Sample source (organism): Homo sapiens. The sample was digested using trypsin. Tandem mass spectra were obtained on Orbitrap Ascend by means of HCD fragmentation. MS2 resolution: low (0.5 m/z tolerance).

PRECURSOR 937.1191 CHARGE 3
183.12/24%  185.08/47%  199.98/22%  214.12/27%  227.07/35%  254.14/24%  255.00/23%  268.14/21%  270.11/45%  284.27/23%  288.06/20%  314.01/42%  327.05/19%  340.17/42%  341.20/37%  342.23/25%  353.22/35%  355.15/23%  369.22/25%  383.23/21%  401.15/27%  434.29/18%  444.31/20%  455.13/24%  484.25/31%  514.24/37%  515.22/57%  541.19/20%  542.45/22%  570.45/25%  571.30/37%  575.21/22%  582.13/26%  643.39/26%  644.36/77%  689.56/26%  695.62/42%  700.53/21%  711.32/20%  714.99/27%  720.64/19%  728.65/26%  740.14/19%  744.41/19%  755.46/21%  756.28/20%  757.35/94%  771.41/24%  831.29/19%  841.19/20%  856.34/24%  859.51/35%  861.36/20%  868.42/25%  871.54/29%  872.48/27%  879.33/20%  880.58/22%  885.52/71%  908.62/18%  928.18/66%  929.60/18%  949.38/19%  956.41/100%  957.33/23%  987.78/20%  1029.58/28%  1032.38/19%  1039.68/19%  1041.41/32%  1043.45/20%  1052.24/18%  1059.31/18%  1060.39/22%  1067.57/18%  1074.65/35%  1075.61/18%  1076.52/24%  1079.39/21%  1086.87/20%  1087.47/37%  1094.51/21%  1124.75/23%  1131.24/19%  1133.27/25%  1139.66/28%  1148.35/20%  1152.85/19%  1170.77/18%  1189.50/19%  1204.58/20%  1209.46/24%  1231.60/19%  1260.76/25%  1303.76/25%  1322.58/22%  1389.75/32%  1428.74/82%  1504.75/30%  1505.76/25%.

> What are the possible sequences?
SSILLDVK(+8)PWDDETDMAQLEAC(cam)VR(+10)
Conf.: 99%

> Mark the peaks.
y(1) (185.08) | b(3)-H2O (270.11) | y(2) (284.27) | b(3) (288.06) | b(4)-H2O (383.23) | b(4) (401.15) | y(3) (444.31) | b(5) (514.24) | y(4) (515.22) | y(5) (644.36) | b(12)²⁺ (689.56) | y(6) (757.35) | y(7)-NH3 (868.42) | y(7) (885.52) | y(8) (956.41) | y(8) 13C (957.33) | y(17)²⁺ (1041.41) | b(19)-H2O²⁺ (1074.65) | y(9) (1087.47) | b(20)²⁺ or y(19)²⁺ (1148.35)

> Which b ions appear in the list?
b3, b4, b5 and b12.

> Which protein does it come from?
Elongation factor 1-delta (EEF1D, P29692), residues 196 to 219.

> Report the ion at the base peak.
m/z 956.41 corresponds to y(8), i.e. the last 8 residues (AQLEACVR), charge 1+.

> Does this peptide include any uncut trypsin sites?
Missed sites: 0.